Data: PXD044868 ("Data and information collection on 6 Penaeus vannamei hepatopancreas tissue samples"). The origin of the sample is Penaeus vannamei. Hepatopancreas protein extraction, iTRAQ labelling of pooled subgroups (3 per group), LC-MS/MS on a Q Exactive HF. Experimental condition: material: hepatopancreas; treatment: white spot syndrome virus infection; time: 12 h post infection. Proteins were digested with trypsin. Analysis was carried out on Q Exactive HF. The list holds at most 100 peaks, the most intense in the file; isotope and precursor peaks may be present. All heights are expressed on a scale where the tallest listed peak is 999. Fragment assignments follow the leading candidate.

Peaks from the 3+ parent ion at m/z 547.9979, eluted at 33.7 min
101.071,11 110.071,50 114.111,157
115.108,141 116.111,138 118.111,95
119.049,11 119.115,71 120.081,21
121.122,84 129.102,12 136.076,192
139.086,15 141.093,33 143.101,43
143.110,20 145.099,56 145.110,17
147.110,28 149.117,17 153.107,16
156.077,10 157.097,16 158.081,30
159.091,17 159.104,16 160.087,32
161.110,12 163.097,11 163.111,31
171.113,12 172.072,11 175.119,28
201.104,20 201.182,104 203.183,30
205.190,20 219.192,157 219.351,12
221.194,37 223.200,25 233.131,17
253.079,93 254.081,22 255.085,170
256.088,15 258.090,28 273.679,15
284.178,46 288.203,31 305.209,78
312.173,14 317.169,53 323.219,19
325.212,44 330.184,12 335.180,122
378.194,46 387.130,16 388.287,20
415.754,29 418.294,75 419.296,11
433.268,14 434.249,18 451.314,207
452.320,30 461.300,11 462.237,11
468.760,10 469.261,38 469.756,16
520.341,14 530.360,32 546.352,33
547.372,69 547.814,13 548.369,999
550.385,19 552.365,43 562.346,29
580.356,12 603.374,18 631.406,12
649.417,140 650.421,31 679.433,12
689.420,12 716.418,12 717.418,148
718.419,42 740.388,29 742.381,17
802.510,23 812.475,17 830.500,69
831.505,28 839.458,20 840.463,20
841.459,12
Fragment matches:
| m/z | ion |
|---|---|
| 451.314 | y1 |
| 552.365 | y2 |
| 649.417 | y3 |
| 325.212 | y3^2+ |
| 812.475 | y4 |
| 418.294 | b1 |
| 546.352 | b2 |
| 603.374 | b3 |
| 717.418 | b4 |
| 830.500 | b5 |
| 631.406 | y3-H2O |
| 689.420 | a4 |
| 802.510 | a5 |
| 101.071 | imm. Q |
| 136.076 | imm. Y |
| 305.209 | tag ion |
| 114.111 | reporter |
| 115.108 | reporter |
| 116.111 | reporter |
| 118.111 | reporter |
| 119.115 | reporter |
| 121.122 | reporter |
| 419.296 | b1 13C |
| 452.320 | y1 13C |
| 650.421 | y3 13C |
| 718.419 | b4 13C |
| 831.505 | b5 13C |
Top candidate: [iTRAQ8plex]-LQGNIYPTK[iTRAQ8plex] - 99%
Modified residues: an iTRAQ 8-plex tag on the N-terminus and an iTRAQ 8-plex tag on K9; Formula: C61[13C]14H124N18[15N]2O20; Calculated mass: 1640.9711 Da; Mass error: +0.5 ppm; Bond coverage: 8 of 8; Organism: Penaeus vannamei; Precursor neutral mass: 1640.972 Da; Residues the ladder does not order: none